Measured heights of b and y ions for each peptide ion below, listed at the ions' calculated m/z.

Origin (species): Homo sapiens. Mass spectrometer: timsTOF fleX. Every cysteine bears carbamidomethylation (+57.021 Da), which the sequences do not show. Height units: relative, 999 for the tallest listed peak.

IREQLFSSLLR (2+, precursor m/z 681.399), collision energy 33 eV
    575.351 ... 983 (y5)
    722.420 ... 999 (y6)
    1074.594 ... 612 (b9)
    1092.605 ... 354 (y9)
    1187.678 ... 435 (b10)

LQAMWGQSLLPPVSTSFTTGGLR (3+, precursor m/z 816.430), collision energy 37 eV
    242.150 ... 616 (b2)
    402.246 ... 515 (y4)
    444.228 ... 446 (b4)
    503.294 ... 314 (y5)
    604.341 ... 390 (y6)
    611.825 ... 685 (y12(2+))
    630.307 ... 427 (b5)
    660.351 ... 999 (y13(2+))
    687.328 ... 490 (b6)
    751.410 ... 766 (y7)
    815.387 ... 283 (b7)
    816.951 ... 145 (y16(2+))
    838.442 ... 440 (y8)
    902.419 ... 320 (b8)
    939.489 ... 245 (y9)
    1015.503 ... 352 (b9)
    1026.521 ... 145 (y10)
    1125.590 ... 207 (y11)
    1128.587 ... 390 (b10)
    1222.643 ... 415 (y12)
    1319.695 ... 446 (y13)

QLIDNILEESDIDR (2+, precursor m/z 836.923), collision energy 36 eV
    242.150 ... 352 (b2)
    290.146 ... 442 (y2)
    403.230 ... 167 (y3)
    470.261 ... 999 (b4)
    518.257 ... 274 (y4)
    584.304 ... 390 (b5)
    605.289 ... 780 (y5)
    697.388 ... 291 (b6)
    734.332 ... 193 (y6)
    810.472 ... 210 (b7)
    863.374 ... 412 (y7)
    939.515 ... 296 (b8)
    976.458 ... 214 (y8)
    1068.557 ... 219 (b9)
    1089.542 ... 240 (y9)
    1203.585 ... 253 (y10)
    1318.612 ... 317 (y11)
    1383.700 ... 120 (b12)
    1431.696 ... 270 (y12)

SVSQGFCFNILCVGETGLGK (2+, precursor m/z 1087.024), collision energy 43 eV
    475.287 ... 653 (y5)
    604.330 ... 201 (y6)
    606.288 ... 556 (b6)
    661.352 ... 999 (y7)
    920.451 ... 637 (y9)
    1033.535 ... 443 (y10)
    1253.598 ... 322 (b11)

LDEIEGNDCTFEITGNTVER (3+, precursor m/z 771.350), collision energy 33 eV
    229.118 ... 346 (b2)
    304.162 ... 216 (y2)
    358.161 ... 210 (b3)
    388.698 ... 266 (y7(2+))
    403.230 ... 170 (y3)
    445.241 ... 368 (y8(2+))
    471.245 ... 603 (b4)
    504.278 ... 158 (y4)
    509.762 ... 281 (y9(2+))
    583.296 ... 399 (y10(2+))
    600.288 ... 297 (b5)
    618.321 ... 182 (y5)
    657.309 ... 198 (b6)
    675.342 ... 467 (y6)
    771.349 ... 223 (y13(2+))
    771.352 ... 179 (b7)
    776.390 ... 999 (y7)
    856.881 ... 226 (y15(2+))
    886.379 ... 161 (b8)
    889.474 ... 739 (y8)
    921.402 ... 241 (y16(2+))
    1018.516 ... 176 (y9)
    1046.410 ... 288 (b9)
    1147.457 ... 158 (b10)
    1165.585 ... 111 (y10)
    1294.526 ... 74 (b11)
    1423.568 ... 127 (b12)
    1536.652 ... 167 (b13)

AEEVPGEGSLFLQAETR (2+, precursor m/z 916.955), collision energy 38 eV
    330.130 ... 777 (b3)
    429.198 ... 999 (b4)
    476.246 ... 469 (y4)
    526.251 ... 166 (b5)
    583.272 ... 438 (b6)
    604.305 ... 542 (y5)
    712.315 ... 302 (b7)
    717.389 ... 389 (y6)
    769.336 ... 450 (b8)
    856.368 ... 469 (b9)
    864.457 ... 432 (y7)
    969.452 ... 327 (b10)
    977.541 ... 296 (y8)
    1064.573 ... 265 (y9)
    1121.595 ... 314 (y10)
    1229.605 ... 142 (b12)
    1307.659 ... 166 (y12)
    1404.712 ... 370 (y13)

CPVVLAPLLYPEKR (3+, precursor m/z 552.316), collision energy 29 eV
    265.158 ... 691 (y4(2+))
    303.214 ... 168 (y2)
    357.159 ... 482 (b3)
    432.257 ... 389 (y3)
    456.228 ... 540 (b4)
    508.300 ... 494 (y8(2+))
    529.309 ... 587 (y4)
    543.819 ... 447 (y9(2+))
    569.312 ... 505 (b5)
    640.349 ... 999 (b6)
    649.895 ... 308 (y11(2+))
    692.373 ... 372 (y5)
    737.401 ... 337 (b7)
    805.457 ... 308 (y6)
    850.486 ... 598 (b8)
    918.541 ... 325 (y7)
    963.570 ... 157 (b9)
    1015.594 ... 395 (y8)

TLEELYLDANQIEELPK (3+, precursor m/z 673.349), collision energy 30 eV
    344.182 ... 858 (b3)
    357.250 ... 837 (y3)
    473.224 ... 576 (b4)
    485.764 ... 977 (y8(2+))
    486.292 ... 738 (y4)
    586.308 ... 771 (b5)
    615.335 ... 988 (y5)
    635.338 ... 999 (y11(2+))
    716.870 ... 847 (y12(2+))
    728.419 ... 619 (y6)
    749.372 ... 782 (b6)
    773.412 ... 750 (y13(2+))
    856.477 ... 565 (y7)
    862.456 ... 945 (b7)
    902.454 ... 967 (y15(2+))
    970.520 ... 282 (y8)
    977.483 ... 837 (b8)
    1041.557 ... 532 (y9)
    1048.520 ... 380 (b9)
    1156.584 ... 695 (y10)
    1162.563 ... 521 (b10)
    1290.621 ... 304 (b11)

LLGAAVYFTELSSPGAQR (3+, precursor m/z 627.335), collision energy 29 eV
    284.197 ... 783 (b3)
    355.234 ... 937 (b4)
    374.215 ... 886 (y3)
    408.222 ... 999 (y8(2+))
    426.271 ... 917 (b5)
    431.236 ... 330 (y4)
    525.340 ... 422 (b6)
    528.289 ... 886 (y5)
    615.321 ... 711 (y6)
    688.403 ... 618 (b7)
    702.353 ... 803 (y7)
    815.437 ... 721 (y8)
    827.415 ... 494 (y16(2+))
    835.471 ... 525 (b8)
    936.519 ... 536 (b9)
    944.480 ... 741 (y9)
    1045.527 ... 536 (y10)
    1065.562 ... 402 (b10)
    1178.646 ... 371 (b11)
    1192.596 ... 598 (y11)
    1355.659 ... 227 (y12)